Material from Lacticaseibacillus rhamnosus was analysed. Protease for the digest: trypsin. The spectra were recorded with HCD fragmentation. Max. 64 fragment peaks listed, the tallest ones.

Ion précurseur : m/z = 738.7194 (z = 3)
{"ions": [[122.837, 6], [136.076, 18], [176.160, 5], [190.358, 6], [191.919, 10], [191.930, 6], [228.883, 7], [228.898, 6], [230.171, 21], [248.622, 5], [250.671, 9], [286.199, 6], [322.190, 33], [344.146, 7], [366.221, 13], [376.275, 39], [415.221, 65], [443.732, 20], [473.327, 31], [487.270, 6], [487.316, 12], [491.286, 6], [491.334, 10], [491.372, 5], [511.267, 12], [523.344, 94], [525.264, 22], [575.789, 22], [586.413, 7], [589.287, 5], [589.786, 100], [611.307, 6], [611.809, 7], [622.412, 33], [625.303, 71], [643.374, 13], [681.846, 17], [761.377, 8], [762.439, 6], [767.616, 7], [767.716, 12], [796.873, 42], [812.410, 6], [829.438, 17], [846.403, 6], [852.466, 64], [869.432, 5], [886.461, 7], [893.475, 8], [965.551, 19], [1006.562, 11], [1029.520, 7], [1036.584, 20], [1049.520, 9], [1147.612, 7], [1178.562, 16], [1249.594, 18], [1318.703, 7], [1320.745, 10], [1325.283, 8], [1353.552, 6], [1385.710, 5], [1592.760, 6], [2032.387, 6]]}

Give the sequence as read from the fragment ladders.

Since the precursor at m/z 738.7194 has charge 3+, its neutral mass is 2213.136 Da.

Start at 19.018 (water plus a proton) and follow the y series from the C-terminus:
y1 376.275: +357.257 = K(+229.16)
y2 523.344: +147.069 = F
y3 622.412: +99.068 = V
y5 852.466: +230.054 = tentatively D + D
y6 965.551: +113.085 = L/I
y7 1036.584: +71.033 = A
y? 1385.710: +349.126 = possibly W + Y
Delta (MH+ - last y): 828.43 = a gap, left open

For the b series, read from the N-terminus and start from a proton (1.007):
b? 643.374: +642.367 = a gap, left open
b? 829.438: +186.064 = possibly W, or A + D, or E + G
b? 886.461: +57.023 = G
b? 1049.520: +163.059 = Y
b? 1178.562: +129.042 = E
b? 1249.594: +71.032 = A

From these steps alone: (642.367 Da)(186.064 Da)GYEAL(230.054 Da)VFK(+229.16). I and L are not distinguished.

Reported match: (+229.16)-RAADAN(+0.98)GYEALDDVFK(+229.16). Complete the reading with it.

The gap of 642.367 is (+229.16)-RAAD, calculated 642.365.
The gap of 186.064 is AN(+0.98), calculated 186.064.
The gap of 230.054 is DD, calculated 230.054.
The whole peptide comes to 2213.137 Da, against 2213.136 measured.

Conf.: 0.98
Annotated peaks:
136.076,imm Y
230.171,cleaved tag
322.190,b4(2+)
344.146,int(LDD)
376.275,y1
415.221,b6(2+)
443.732,b7(2+)
523.344,y2
525.264,b8(2+)
589.786,b9(2+)
622.412,y3
625.303,b10(2+)
643.374,b4
681.846,b11(2+)
796.873,b13(2+)
812.410,b6-17
829.438,b6
846.403,b14(2+)
852.466,y5
869.432,b7-17
886.461,b7
965.551,y6
1036.584,y7
1049.520,b8
1147.612,y8-18
1178.562,b9
1249.594,b10
1385.710,y10